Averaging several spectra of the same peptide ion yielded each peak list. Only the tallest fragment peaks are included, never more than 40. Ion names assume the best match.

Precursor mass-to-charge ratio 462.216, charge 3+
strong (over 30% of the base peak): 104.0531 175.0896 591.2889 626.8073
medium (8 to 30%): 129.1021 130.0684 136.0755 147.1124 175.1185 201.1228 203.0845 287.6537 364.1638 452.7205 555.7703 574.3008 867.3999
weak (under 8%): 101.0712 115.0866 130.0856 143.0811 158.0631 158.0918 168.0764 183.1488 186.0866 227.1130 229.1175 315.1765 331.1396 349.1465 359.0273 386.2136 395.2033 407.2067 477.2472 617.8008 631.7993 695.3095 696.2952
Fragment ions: 175.1185 = y1; 407.2067 = y3; 867.3999 = y7; 203.0845 = b2; 158.0918 = y1-NH3; 175.0896 = a2; 104.0531 = Imm-M; 136.0755 = Imm-Y
Plausible peptides:
* MAASR(cit)PYAETMR, probability 0.90
Formula: C57H93N17O19S2; Calculated monoisotopic mass: 1383.6275 Da; Intensity explained: 29%; Bonds covered: 4 of 11; Organism: Escherichia coli

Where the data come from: Sample from Escherichia coli. Fragmentation was done with HCD.